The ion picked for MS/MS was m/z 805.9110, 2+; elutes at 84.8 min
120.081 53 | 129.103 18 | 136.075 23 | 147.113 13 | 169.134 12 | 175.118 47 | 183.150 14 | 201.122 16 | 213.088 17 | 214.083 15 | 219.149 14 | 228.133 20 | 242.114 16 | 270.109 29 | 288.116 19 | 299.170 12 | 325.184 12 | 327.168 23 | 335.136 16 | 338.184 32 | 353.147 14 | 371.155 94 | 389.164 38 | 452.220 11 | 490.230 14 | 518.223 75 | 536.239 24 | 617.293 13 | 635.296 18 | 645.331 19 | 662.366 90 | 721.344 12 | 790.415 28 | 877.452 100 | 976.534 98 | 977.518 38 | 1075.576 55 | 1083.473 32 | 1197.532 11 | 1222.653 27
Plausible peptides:
* (ac)-STGTFVVSQPLNYR: 0.99
Formula: C72H111N19O23
Error: -1.6 ppm
Explained intensity: 76%
Bonds covered: 10 of 13
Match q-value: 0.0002
Species: Rattus norvegicus
Order not fixed by the main ion series: S1-G3, P10-L11
Explained peaks:
120.081 53 (immonium F) | 129.103 18 (none) | 136.075 23 (immonium Y) | 147.113 13 (none) | 169.134 12 (none) | 175.118 47 (y1) | 183.150 14 (none) | 201.122 16 (none) | 213.088 17 (b2-H2O) | 214.083 15 (none) | 219.149 14 (none) | 228.133 20 (internal-LN) | 242.114 16 (none) | 270.109 29 (b3-H2O) | 288.116 19 (b3) | 299.170 12 (none) | 325.184 12 (internal-PLN) | 327.168 23 (none) | 335.136 16 (none) | 338.184 32 (y2) | 353.147 14 (none) | 371.155 94 (b4-H2O) | 389.164 38 (b4) | 452.220 11 (y3) | 490.230 14 (none) | 518.223 75 (b5-H2O) | 536.239 24 (b5) | 617.293 13 (b6-H2O) | 635.296 18 (b6) | 645.331 19 (y5-NH3) | 662.366 90 (y5) | 721.344 12 (none) | 790.415 28 (y6) | 877.452 100 (y7) | 976.534 98 (y8) | 977.518 38 (none) | 1075.576 55 (y9) | 1083.473 32 (none) | 1197.532 11 (none) | 1222.653 27 (y10)

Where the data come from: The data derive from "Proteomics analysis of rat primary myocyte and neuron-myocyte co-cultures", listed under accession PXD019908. The sample material stems from Rattus norvegicus. The study asks how sympathetic neurons affect cardiomyocyte network dynamics and conduction, using neonatal rat cardiomyocyte monocultures and sympathetic stellate neuron–cardiomyocyte co-cultures. Label-free proteomics compared co-cultures with myocyte monocultures. Only the co-culture runs are in this set. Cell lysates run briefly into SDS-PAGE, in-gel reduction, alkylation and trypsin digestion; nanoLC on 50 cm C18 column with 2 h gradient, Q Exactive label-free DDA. Sample conditions: material: neonatal cardiomyocyte and sympathetic neuron co-culture cells; treatment: co-culture with sympathetic stellate neurons. The digest was prepared with trypsin. MS used: Q Exactive.